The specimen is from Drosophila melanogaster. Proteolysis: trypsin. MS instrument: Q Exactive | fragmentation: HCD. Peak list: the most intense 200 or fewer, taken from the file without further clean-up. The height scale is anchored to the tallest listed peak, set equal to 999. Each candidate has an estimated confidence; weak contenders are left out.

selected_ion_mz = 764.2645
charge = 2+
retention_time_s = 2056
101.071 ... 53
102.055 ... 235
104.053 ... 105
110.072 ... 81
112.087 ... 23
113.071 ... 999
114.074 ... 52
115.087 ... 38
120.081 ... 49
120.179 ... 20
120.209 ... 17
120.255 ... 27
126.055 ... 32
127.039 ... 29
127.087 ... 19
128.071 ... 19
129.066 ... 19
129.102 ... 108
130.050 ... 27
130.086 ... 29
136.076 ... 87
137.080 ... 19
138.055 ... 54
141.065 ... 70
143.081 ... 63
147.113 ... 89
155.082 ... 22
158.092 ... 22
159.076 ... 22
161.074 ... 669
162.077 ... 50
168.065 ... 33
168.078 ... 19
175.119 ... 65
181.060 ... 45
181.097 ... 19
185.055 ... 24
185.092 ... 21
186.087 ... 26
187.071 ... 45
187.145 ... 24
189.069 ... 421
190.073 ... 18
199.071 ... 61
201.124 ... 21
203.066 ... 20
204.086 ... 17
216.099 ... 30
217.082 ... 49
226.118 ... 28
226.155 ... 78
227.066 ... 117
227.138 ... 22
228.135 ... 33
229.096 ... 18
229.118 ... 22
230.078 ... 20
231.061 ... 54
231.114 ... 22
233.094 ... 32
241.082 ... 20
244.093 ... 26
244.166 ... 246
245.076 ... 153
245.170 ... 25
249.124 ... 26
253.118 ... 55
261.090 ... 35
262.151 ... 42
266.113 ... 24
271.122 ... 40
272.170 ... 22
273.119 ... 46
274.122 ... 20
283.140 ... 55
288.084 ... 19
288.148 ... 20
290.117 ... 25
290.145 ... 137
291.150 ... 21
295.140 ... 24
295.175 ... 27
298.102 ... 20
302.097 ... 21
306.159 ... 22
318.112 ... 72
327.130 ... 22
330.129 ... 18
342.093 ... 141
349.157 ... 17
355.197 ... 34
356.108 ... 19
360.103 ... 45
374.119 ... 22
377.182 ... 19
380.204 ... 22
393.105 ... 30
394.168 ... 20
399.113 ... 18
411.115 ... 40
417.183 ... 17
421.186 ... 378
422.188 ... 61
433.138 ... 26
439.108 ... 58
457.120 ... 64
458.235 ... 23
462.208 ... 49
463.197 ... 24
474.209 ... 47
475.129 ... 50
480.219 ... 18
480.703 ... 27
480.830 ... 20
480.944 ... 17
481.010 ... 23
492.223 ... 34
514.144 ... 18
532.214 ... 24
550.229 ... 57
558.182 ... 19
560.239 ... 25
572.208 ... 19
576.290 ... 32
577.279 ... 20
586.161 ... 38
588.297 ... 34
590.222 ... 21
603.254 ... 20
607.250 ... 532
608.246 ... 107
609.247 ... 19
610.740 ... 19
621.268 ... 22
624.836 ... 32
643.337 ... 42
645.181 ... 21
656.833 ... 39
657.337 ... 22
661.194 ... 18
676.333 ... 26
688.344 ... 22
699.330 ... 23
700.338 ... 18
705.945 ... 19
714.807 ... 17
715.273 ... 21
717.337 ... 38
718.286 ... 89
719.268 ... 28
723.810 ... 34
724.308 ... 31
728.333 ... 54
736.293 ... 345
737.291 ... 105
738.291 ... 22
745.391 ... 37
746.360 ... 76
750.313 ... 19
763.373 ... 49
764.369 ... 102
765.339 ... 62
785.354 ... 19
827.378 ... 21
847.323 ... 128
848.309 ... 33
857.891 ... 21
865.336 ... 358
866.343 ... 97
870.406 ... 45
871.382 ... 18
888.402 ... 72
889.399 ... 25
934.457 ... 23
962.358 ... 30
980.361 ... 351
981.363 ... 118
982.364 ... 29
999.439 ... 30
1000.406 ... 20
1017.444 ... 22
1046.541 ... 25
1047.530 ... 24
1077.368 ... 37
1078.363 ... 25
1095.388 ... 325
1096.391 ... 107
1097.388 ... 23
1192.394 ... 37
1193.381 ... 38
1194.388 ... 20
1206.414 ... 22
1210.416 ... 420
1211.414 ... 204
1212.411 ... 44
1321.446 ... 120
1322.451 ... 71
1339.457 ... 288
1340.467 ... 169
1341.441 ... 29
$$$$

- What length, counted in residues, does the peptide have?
  Length: 13 residues.

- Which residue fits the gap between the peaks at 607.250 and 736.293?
  Observed difference: 129.043. Matching residue: glutamate (E). Residue mass: 129.043.

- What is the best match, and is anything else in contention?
    GMEDDDEEGEMRD: 0.99

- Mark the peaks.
  102.055 immonium E, 104.053 immonium M, 112.087 immonium R-17, 159.076 EG-28 internal, 161.074 a2, 162.077 a2+i, 187.071 EG internal, 189.069 b2, 190.073 b2+i, 203.066 DD-28 internal, 217.082 ED-28 internal, 227.066 ED-18 internal, 231.061 DD internal, 233.094 ME-28 internal, 245.076 ED internal, 261.090 ME internal, 273.119 y2-17, 274.122 y2-17+i, 288.148 MR internal, 290.117 a3, 290.145 y2, 291.150 y2+i, 318.112 b3, 342.093 EDD-18 internal, 356.108 DEE-18 internal, 360.103 EDD internal, 374.119 DEE internal, 421.186 y3, 422.188 y3+i, 433.138 b4, 474.209 GEMR internal, 475.129 EDDD internal, 532.214 y4-18, 550.229 y4, 590.222 y5-17, 607.250 y5, 645.181 b6-18, 718.286 y6-18, 719.268 y6-17, 736.293 y6, 737.291 y6+i, 738.291 y6+2i, 847.323 y7-18, 848.309 y7-17, 865.336 y7, 866.343 y7+i, 962.358 y8-18, 980.361 y8, 981.363 y8+i, 982.364 y8+2i, 1077.368 y9-18, 1078.363 y9-18+i, 1095.388 y9, 1096.391 y9+i, 1097.388 y9+2i, 1192.394 y10-18, 1193.381 y10-17, 1194.388 y10-17+i, 1210.416 y10, 1211.414 y10+i, 1212.411 y10+2i, 1321.446 y11-18, 1322.451 y11-18+i, 1339.457 y11, 1340.467 y11+i